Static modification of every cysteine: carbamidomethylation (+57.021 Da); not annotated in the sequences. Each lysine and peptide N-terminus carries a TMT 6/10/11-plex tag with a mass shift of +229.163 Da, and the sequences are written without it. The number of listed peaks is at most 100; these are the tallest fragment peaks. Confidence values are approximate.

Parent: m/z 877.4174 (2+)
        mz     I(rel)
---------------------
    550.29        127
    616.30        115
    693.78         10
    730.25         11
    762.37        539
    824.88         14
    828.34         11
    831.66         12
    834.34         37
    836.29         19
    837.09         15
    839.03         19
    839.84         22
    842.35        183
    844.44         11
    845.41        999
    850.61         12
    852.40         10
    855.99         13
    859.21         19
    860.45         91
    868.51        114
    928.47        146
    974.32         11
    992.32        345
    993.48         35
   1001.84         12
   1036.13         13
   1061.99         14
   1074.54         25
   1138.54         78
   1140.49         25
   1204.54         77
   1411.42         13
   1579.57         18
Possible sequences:
1) LSADNM[Oxidation]DPDFVER (confident, 99%)
Mods: oxidation on M6
Bonds covered: 3 of 12
Neutral mass: 1752.820 Da
Order not shown by the fragments: L1-D4, N5-D7, P8-D9, F10-R13
Annotation: y4 550.29; b4 616.30; y6 762.37; b6-NH3 or y7-NH3 860.45; parent-H2O(2+) 868.51; b7 992.32; b7 iso1 993.48; y9 1138.54; b9 1204.54

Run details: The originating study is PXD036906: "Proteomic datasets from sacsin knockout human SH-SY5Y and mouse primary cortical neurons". Derived from Mus musculus. Digest: trypsin. Frag. method: CID. Expect fragment mass errors of up to 0.5 m/z.